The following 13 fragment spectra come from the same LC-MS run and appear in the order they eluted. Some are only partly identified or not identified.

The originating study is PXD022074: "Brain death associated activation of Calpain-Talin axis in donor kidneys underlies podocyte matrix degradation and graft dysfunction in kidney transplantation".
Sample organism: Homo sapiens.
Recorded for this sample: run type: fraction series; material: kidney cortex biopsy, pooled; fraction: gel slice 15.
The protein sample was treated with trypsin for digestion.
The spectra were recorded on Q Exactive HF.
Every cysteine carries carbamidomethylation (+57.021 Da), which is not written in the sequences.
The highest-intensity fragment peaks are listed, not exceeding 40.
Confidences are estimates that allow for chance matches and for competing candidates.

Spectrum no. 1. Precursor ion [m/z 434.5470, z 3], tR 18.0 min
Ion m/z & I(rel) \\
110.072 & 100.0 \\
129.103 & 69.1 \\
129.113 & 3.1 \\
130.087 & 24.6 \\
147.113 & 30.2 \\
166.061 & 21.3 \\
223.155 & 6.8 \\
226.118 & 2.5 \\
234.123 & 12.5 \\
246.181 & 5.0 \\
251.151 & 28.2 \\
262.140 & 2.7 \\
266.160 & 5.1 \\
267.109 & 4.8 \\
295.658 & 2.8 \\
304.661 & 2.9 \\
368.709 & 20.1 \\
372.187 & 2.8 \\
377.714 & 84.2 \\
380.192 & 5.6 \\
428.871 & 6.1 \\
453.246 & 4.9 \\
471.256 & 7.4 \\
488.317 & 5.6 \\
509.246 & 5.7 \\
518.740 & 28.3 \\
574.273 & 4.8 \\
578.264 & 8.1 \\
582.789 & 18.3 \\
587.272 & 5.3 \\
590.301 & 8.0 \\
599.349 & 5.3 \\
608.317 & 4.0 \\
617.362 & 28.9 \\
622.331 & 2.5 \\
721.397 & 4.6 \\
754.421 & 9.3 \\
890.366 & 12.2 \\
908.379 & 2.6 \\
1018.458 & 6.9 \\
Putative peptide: HKISREECDK
Est. probability: 90%
Close rivals: nothing close
Peak annotations: Imm-H 110.072, y1-H2O 129.103, y1 147.113, y8²⁺ 518.740, y1-NH3 130.087, y9²⁺ 582.789, b9²⁺ 578.264, y8-H2O 1018.458, precursor-NH3³⁺ 428.871, b2 266.160, y9-NH3²⁺ 574.273, Imm-R 129.113, y2 262.140

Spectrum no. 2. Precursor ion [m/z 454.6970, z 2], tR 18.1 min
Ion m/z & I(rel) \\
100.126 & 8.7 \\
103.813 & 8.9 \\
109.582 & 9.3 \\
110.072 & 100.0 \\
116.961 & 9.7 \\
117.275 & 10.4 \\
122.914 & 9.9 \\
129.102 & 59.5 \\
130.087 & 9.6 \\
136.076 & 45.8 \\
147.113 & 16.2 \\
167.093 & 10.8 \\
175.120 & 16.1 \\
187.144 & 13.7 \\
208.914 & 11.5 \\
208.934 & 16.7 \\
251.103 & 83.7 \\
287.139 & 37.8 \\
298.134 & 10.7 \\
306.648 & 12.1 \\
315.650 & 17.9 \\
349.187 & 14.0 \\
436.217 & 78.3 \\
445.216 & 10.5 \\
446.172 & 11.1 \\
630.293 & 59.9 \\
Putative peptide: DYGHSSSR
Est. probability: 85%
Close rivals: nothing close
Peak annotations: Imm-H 110.072, a2 251.103, y4 436.217, y6 630.293, Imm-Y 136.076, y5²⁺ 287.139, y6²⁺ 315.650, y1 175.120, y3 349.187, y6-H2O²⁺ 306.648

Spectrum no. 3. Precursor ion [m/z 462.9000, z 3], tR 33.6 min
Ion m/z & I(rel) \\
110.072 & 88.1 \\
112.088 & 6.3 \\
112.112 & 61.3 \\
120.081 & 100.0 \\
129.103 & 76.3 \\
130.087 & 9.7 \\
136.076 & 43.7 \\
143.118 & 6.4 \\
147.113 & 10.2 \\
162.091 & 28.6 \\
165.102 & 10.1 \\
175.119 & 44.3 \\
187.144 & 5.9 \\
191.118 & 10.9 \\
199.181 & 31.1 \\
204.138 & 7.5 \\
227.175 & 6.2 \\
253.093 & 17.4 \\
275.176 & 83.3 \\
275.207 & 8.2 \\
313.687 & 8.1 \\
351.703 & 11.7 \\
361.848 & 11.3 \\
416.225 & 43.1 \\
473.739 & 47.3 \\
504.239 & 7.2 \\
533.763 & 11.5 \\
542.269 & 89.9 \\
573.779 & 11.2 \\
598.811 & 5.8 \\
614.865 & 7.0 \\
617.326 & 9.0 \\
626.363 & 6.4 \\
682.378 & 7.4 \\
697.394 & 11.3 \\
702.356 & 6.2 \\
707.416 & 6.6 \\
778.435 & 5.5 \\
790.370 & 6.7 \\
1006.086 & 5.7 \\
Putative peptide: none found

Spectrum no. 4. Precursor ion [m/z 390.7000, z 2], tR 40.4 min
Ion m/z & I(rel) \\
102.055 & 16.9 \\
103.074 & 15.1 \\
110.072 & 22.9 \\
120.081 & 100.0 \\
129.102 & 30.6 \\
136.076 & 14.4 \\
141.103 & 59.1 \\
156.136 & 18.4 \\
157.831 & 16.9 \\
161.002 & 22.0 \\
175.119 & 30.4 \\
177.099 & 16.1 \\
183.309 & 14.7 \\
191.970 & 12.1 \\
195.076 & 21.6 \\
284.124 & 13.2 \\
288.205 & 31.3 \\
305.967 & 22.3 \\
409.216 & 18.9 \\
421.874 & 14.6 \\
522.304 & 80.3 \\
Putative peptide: no reliable match

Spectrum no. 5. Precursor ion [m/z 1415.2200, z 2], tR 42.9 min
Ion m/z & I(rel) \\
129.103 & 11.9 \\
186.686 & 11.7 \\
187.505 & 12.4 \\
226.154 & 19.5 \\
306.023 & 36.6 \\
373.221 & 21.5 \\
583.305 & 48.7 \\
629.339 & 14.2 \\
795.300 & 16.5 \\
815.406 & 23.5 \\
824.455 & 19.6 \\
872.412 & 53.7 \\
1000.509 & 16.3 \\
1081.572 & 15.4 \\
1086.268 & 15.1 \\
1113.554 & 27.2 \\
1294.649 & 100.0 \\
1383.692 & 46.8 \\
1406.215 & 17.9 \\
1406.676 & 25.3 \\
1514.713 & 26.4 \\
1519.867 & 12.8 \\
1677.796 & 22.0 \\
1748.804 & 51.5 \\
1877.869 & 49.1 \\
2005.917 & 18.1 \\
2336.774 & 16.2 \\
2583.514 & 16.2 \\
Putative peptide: AGIPKEEVKEAYMGNVLQGGEGQAPTR
Est. probability: 90%
Close rivals: nothing close
Peak annotations: y24²⁺ 1294.649, y9 872.412, y17 1748.804, y18 1877.869, int. PKEEV 583.305, y14 1383.692, y11 1113.554, y15 1514.713, precursor-NH3²⁺ 1406.676, y8 815.406, y16 1677.796, y3 373.221, b8 824.455, int. PK 226.154, precursor-H2O²⁺ 1406.215, b10 1081.572, y6 629.339

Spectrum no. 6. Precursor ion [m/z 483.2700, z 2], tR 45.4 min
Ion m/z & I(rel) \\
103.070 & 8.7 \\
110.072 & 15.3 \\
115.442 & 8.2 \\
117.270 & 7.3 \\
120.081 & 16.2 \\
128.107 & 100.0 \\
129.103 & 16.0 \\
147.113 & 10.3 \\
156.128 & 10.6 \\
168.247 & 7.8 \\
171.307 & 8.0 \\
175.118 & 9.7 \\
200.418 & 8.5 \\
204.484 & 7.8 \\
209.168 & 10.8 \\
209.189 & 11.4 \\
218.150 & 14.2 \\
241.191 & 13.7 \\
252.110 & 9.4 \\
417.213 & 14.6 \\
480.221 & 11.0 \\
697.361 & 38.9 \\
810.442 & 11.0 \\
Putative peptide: no peptide assigned

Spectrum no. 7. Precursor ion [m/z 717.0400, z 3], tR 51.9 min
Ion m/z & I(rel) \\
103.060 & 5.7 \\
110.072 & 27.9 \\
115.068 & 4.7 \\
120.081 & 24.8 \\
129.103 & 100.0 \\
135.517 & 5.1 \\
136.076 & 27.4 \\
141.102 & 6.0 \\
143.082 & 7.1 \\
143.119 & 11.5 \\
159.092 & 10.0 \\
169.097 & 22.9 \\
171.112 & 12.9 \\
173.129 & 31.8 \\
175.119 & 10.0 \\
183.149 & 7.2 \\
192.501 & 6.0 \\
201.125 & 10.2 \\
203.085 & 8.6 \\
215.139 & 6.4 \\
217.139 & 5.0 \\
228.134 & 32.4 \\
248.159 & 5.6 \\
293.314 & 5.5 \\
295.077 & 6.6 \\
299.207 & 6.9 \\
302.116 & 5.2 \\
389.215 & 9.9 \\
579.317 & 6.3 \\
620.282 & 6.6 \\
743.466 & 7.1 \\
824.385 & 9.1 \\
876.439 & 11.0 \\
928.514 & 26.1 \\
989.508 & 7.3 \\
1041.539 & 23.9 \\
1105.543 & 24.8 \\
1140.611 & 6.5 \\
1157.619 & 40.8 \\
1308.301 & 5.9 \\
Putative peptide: unknown

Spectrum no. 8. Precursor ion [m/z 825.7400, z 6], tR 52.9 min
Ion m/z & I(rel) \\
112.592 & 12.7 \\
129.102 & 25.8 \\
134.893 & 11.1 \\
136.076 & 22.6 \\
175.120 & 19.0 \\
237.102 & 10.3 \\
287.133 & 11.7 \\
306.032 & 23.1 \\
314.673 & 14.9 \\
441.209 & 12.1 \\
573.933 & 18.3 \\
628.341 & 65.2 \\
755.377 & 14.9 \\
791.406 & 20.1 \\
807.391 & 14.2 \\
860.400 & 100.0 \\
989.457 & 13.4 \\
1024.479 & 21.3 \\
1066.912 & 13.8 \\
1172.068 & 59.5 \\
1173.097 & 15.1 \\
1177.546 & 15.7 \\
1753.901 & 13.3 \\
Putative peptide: no confident match

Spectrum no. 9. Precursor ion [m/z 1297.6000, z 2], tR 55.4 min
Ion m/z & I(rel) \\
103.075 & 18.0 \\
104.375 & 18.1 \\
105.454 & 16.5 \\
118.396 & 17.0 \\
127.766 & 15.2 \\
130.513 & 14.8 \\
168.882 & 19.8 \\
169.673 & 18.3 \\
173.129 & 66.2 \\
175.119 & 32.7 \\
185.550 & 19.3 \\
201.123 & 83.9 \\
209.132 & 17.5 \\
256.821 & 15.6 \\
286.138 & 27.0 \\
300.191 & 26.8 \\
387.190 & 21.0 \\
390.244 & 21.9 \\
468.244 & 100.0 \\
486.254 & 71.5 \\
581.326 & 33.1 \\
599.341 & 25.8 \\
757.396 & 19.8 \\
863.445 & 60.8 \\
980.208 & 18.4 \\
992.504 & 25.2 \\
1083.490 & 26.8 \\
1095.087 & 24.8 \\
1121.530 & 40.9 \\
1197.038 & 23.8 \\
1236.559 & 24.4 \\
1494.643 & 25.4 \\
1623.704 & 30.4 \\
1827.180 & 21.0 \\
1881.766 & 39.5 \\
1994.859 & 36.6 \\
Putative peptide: unknown

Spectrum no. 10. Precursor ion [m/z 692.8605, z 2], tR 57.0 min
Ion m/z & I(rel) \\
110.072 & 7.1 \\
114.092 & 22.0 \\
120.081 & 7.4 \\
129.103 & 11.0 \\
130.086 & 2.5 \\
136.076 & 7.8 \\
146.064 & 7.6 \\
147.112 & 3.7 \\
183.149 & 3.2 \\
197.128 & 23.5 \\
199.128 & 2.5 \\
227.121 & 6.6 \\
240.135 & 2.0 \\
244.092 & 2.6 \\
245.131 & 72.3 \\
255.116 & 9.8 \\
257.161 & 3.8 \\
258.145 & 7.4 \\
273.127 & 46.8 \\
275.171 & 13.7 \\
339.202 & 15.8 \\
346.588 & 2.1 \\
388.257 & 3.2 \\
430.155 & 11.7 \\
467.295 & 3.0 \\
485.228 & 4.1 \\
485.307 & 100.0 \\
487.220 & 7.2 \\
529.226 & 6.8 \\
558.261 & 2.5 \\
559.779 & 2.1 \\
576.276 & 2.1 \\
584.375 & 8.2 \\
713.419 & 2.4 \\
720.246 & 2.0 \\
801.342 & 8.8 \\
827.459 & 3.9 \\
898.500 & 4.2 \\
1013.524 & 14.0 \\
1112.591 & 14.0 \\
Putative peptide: KENDLNAEPNLK
Est. probability: 60%
Close rivals: nothing close
Peak annotations: y9 1013.524, y1-H2O 129.103, b2 258.145, b4 487.220, y8 898.500, y1 147.112, y1-NH3 130.086, b2-H2O 240.135

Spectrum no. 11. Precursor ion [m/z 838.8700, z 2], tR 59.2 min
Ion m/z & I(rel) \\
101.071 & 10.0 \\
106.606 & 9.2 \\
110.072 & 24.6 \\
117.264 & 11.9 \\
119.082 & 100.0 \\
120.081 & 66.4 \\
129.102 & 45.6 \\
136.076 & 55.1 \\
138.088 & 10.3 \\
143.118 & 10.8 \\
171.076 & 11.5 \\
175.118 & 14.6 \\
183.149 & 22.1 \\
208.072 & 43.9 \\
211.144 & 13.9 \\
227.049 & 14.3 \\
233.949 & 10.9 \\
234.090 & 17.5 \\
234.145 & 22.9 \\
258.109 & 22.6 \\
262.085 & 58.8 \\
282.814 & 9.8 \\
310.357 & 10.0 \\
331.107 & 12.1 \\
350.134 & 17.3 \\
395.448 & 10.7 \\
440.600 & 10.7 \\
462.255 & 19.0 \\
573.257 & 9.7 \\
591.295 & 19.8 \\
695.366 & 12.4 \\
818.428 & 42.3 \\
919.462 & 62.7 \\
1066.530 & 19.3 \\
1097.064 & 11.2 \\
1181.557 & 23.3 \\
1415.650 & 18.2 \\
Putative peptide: no peptide assigned

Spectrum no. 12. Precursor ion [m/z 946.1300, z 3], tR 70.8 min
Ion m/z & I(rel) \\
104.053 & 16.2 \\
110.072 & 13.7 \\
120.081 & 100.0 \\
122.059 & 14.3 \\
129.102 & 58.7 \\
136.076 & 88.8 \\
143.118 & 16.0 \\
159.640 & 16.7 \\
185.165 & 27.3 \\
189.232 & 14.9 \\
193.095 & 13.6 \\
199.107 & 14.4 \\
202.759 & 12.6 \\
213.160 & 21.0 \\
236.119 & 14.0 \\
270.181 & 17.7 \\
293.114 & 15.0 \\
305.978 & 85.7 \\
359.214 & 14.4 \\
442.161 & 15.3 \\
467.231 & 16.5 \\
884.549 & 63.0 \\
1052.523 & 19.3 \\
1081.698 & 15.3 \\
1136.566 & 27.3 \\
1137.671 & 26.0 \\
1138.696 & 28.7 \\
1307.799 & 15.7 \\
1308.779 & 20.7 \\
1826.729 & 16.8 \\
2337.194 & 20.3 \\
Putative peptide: no peptide assigned

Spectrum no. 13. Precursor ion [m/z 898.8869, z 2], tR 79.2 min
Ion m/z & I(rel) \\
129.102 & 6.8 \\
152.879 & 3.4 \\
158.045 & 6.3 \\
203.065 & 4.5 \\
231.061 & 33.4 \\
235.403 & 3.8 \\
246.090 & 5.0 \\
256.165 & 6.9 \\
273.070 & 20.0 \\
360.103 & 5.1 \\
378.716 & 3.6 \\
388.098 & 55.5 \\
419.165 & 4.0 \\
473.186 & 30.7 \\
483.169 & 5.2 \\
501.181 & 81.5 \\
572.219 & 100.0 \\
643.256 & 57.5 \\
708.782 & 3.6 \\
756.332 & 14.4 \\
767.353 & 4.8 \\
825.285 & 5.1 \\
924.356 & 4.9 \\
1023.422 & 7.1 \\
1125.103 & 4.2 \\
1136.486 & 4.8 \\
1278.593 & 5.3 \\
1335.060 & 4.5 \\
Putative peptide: unidentified